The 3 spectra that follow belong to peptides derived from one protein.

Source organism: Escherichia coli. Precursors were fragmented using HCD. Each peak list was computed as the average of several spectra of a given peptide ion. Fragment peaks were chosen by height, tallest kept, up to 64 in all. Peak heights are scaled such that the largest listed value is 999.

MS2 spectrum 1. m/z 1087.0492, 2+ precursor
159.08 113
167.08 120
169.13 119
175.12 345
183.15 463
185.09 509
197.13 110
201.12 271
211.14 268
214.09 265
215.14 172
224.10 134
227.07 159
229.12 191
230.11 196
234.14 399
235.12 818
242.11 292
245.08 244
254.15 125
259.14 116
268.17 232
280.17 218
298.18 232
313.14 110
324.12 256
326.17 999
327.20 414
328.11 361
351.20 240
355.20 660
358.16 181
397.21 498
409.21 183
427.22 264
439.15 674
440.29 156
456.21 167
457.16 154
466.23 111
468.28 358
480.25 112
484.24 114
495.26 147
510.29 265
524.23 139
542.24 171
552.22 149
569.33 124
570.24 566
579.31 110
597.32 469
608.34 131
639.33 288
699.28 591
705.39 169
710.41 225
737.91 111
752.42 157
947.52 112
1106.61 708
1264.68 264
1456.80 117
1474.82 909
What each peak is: int PSG-18 = 224.10 | b2-18 = 227.07 | y2 = 234.14 | int PSG = 242.11 | b2 = 245.08 | int PLG = 268.17 | b3-18 = 324.12 | int PDL = 326.17 | int DPD = 328.11 | int PSGL = 355.20 | int DLE = 358.16 | y3 = 397.21 | b4-18 = 439.15 | b4 = 457.16 | int PSGLI = 468.28 | y4 = 510.29 | a5 = 542.24 | b5 = 570.24 | int PSGLIE = 597.32 | y5 = 639.33 | b6 = 699.28 | y14^2+ = 737.91 | y6 = 752.42 | y10 = 1106.61 | y12 = 1264.68 | y14-18 = 1456.80 | y14 = 1474.82
Peptide call: EDPDLEPLGTPSGLIEIYSK (almost certain, 99%)

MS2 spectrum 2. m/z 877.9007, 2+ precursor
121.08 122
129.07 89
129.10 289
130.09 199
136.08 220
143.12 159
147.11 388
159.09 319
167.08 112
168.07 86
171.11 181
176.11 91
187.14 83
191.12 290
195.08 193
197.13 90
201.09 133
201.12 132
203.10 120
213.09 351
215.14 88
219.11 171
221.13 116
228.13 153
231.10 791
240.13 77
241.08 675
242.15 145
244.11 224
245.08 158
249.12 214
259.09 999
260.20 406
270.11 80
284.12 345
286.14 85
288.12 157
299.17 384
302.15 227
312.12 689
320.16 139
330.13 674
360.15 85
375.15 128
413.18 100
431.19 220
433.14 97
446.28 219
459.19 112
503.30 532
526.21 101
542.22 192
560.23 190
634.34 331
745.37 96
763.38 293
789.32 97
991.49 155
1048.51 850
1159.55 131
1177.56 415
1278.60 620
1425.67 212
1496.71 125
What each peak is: y1-18 = 129.10 | y1-17 = 130.09 | int GL-28 = 143.12 | y1 = 147.11 | imm. W = 159.09 | int GL = 171.11 | int AF-28 = 191.12 | int EA = 201.09 | int AF = 219.11 | int FT-28 = 221.13 | a2 = 231.10 | b2-18 = 241.08 | int GW = 244.11 | int DE = 245.08 | int FT = 249.12 | b2 = 259.09 | y2 = 260.20 | int TEG-18 = 270.11 | int GLD = 286.14 | int TEG = 288.12 | int AFT-18 = 302.15 | b3-18 = 312.12 | int AFT = 320.16 | b3 = 330.13 | int MGW = 375.15 | y7-17^2+ = 431.19 | int DEMG = 433.14 | y3 = 446.28 | b4-18 = 459.19 | y4 = 503.30 | b5-18 = 560.23 | y5 = 634.34 | y6-18 = 745.37 | y6 = 763.38 | y8 = 991.49 | y9 = 1048.51 | y10-18 = 1159.55 | y10 = 1177.56 | y11 = 1278.60 | y12 = 1425.67 | y13 = 1496.71
Peptide call: EEAFTEGLDEMGWLK (almost certain, 99%)

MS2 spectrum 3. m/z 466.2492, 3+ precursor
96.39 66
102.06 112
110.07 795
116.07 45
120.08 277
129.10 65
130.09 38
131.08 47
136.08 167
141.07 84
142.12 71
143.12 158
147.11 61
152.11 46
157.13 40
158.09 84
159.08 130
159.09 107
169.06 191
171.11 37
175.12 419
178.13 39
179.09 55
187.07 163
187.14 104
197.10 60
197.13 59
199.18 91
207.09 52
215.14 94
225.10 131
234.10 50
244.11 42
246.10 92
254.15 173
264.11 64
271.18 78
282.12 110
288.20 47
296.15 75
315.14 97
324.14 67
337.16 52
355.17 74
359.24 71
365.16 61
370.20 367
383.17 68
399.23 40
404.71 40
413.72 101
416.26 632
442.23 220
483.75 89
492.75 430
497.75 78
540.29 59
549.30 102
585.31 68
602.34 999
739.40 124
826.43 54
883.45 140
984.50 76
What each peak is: a1 = 102.06 | imm. H = 110.07 | int GI-28 = 143.12 | y1-17 = 158.09 | a2 = 159.08 | imm. W = 159.09 | b2-18 = 169.06 | int GI = 171.11 | y1 = 175.12 | b2 = 187.07 | int LT-28 = 187.14 | int SH-28 = 197.10 | int LT-18 = 197.13 | int SH-18 = 207.09 | int LT = 215.14 | int SH = 225.10 | int WG = 244.11 | int GSH-18 = 264.11 | y2-17 = 271.18 | int GSH = 282.12 | y2 = 288.20 | int HW-28 = 296.15 | int WGA = 315.14 | int HW = 324.14 | y3 = 359.24 | y6^2+ = 370.20 | int TGSH = 383.17 | y4-17 = 399.23 | y7-18^2+ = 404.71 | y7^2+ = 413.72 | y4 = 416.26 | y8^2+ = 442.23 | y9-18^2+ = 483.75 | y9^2+ = 492.75 | y10-18^2+ = 540.29 | y10^2+ = 549.30 | y5-17 = 585.31 | y5 = 602.34 | y6 = 739.40 | y7 = 826.43 | y8 = 883.45 | y9 = 984.50
Peptide call: EGILTGSHWGAIR (almost certain, 99%)

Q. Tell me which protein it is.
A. Trimethylamine-N-oxide reductase 1 (torA, P33225).

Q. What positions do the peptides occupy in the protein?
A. EGILTGSHWGAIR (51-63), EEAFTEGLDEMGWLK (577-591), EDPDLEPLGTPSGLIEIYSK (637-656).

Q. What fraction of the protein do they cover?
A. Coverage by residue: 48 of 848 (6%).